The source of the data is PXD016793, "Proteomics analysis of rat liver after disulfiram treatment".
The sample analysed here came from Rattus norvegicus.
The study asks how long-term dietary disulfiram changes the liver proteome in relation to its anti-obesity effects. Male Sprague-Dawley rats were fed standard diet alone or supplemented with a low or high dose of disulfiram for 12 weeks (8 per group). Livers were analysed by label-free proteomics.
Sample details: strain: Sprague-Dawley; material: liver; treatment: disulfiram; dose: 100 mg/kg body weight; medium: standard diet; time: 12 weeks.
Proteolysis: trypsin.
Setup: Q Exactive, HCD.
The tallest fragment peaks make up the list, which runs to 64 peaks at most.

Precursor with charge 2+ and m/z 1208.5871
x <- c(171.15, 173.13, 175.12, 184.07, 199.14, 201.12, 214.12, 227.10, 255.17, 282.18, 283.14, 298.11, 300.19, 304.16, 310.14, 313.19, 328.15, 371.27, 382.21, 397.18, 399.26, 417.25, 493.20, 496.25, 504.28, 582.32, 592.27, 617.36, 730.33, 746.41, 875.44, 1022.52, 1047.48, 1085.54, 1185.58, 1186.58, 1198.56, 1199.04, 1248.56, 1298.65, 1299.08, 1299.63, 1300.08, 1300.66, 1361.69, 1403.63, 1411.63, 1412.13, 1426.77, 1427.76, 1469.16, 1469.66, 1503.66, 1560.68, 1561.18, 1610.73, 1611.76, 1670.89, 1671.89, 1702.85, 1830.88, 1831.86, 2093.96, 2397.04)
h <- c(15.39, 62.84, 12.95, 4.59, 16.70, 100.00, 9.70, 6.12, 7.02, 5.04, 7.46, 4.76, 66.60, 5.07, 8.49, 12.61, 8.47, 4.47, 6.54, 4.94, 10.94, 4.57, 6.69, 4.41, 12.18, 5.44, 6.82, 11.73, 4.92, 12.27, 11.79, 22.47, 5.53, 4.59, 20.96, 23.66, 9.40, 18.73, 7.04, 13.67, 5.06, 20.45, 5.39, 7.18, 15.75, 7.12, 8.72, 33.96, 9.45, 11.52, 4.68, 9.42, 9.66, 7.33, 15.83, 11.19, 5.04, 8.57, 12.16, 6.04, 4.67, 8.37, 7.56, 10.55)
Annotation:
175.12 → y1 +R
1085.54 → y11
1361.69 → y13 +YL
1670.89 → y16 +PLV
1671.89 → y16 iso1
Best match: GANSSSQNPLVYLDVGADGQ[Deamidated]PLGR [40%]; alternatively EAINTSKDQESKYQASHPNLR [15%]
Different peptides fit this precursor.
Measured neutral mass: 2415.160 Da